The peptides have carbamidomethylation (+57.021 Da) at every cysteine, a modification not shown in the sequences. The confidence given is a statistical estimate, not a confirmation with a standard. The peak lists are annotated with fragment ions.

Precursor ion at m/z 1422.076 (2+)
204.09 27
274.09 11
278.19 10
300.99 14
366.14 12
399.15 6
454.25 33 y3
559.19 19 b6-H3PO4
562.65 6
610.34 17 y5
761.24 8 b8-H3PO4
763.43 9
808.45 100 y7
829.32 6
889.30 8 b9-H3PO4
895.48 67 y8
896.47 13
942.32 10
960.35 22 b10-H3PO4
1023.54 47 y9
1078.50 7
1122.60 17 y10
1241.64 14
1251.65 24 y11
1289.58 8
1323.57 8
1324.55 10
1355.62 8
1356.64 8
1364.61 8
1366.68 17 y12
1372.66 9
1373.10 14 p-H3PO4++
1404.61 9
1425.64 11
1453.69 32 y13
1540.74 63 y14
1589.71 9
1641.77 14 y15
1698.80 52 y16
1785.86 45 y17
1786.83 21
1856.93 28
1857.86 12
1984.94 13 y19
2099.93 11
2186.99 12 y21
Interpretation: MGS[+79.9663]DGESDQASGTSSDEVQSPTGVCLR[+6.0201] - fairly high
PTMs: phosphorylation on S3 and a heavy SILAC label on R27
Chemical formula: C100[13C]6H174N33O52PS2
Calculated mass: 2842.1366 Da
Matched intensity: 67%
Backbone bonds with an ion: 15 of 26
Residues the ladder does not order: M1-E6, S7-D8, Q9-A10, P21-T22, G23-V24, C25-R27

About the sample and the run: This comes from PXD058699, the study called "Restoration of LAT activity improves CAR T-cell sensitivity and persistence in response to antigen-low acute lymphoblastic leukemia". Sample species: Homo sapiens. Digestion of the proteins employed trypsin. The mass spectrometer used for acquisition was Q Exactive HF-X. The peak lists were processed by MaxQuant, which moves fragments of known charge to their 1+ m/z.